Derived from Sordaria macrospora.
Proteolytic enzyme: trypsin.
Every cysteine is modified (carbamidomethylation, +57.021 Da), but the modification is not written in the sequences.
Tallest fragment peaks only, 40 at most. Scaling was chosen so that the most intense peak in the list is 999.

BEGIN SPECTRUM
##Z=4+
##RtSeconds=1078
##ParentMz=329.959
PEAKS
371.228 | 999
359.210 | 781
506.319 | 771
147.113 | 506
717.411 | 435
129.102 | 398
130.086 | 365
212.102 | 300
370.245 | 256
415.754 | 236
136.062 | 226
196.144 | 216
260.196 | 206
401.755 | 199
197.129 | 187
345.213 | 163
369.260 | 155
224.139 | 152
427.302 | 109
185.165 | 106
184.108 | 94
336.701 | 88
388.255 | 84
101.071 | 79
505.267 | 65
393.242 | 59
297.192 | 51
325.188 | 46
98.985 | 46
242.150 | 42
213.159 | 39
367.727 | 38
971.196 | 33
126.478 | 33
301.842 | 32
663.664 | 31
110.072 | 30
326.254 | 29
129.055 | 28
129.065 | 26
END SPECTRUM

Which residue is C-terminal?
Lysine, K.

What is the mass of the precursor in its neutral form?
(m/z − 1.00728) × 4 = 1315.807 Da.

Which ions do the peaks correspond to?
  147.113 y(1)
  260.196 y(2)
  388.255 y(3)
  213.159 b(2)
  369.260 b(3)
  506.319 b(4)
  717.411 b(6)
  359.210 b(6)²⁺
  415.754 b(7)²⁺
  129.102 y(1)-H2O
  130.086 y(1)-NH3
  370.245 y(3)-H2O
  371.228 y(3)-NH3
  185.165 a(2)
  184.108 int(PN-CO)
  212.102 int(PN)
  242.150 int(QL)
  325.188 int(PNI)
  101.071 immonium Q
  110.072 immonium H

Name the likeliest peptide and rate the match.
  IVRHPNIVQLK | confident, 99%

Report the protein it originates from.
Protein kinase domain-containing protein (SMACR_04408, A0A8S8ZN98), residues 82 to 92.

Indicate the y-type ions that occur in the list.
y1, y2 and y3.

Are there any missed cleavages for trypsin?
Cleavage did not occur after R3; the total is 1.

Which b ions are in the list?
b2, b3, b4, b6 and b7.